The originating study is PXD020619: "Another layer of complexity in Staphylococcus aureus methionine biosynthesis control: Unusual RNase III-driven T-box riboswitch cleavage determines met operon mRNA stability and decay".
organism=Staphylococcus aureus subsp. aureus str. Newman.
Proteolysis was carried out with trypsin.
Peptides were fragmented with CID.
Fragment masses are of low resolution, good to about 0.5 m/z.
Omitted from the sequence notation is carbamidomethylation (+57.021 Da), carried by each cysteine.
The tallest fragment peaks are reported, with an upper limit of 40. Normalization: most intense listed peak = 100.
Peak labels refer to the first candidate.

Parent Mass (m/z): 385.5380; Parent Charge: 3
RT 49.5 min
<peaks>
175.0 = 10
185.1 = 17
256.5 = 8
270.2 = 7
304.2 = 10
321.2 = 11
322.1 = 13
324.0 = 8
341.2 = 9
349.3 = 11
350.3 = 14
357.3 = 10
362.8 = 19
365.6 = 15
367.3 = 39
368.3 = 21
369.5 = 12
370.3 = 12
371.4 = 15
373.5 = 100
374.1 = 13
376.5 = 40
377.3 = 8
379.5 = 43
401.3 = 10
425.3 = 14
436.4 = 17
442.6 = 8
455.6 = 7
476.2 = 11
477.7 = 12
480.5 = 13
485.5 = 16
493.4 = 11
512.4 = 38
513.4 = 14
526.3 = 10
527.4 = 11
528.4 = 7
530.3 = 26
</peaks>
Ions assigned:
mz,ion
175.0,y1
270.2,b2
322.1,b5 2+
373.5,a3
379.5,prec-H2O 3+
401.3,b3
425.3,y3
512.4,y4
513.4,y4 13C
530.3,b4
Match: RLMEISSYR
Chance of being right: 98%
Modified residues: none; Elemental formula: C49H83N15O15S; Monoisotopic mass: 1153.5914 Da; Matched intensity: 40%; From protein: Small ribosomal subunit protein uS13 (rpsM, A6QJ68); Residues: 79-87; Taxon: Staphylococcus aureus; Order not fixed by the main ion series: R1-L2, S7-Y8